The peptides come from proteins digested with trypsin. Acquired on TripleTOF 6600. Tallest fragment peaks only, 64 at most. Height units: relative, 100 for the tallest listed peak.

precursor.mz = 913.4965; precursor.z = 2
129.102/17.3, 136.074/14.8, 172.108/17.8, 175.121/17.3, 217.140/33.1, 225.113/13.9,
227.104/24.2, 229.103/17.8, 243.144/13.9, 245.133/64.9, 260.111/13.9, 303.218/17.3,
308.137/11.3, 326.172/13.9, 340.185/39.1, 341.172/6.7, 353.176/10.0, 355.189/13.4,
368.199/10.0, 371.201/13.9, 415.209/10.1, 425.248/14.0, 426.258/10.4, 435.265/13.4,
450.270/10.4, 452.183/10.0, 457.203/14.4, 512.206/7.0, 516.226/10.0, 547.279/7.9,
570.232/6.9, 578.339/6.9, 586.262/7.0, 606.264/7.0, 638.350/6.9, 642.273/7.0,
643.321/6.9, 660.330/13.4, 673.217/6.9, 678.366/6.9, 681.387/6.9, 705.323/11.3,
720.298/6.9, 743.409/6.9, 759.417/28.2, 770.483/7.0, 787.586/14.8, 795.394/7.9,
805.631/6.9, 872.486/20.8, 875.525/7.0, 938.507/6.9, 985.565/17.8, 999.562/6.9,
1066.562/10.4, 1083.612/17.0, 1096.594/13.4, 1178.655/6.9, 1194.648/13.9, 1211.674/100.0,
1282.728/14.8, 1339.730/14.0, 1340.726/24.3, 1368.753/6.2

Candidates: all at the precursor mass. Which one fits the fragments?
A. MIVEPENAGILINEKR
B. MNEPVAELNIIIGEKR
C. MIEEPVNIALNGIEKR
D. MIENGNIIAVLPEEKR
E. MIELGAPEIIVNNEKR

E

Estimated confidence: 0.99
Assigned peaks: 175.121: y1, 217.140: a2, 245.133: b2, 303.218: y2, 340.185: int(PEI), 457.203: int(VNNE), 643.321: y5-17, 660.330: y5, 759.417: y6, 872.486: y7, 985.565: y8, 1096.594: y9-18, 1194.648: y10-17, 1211.674: y10, 1282.728: y11, 1339.730: y12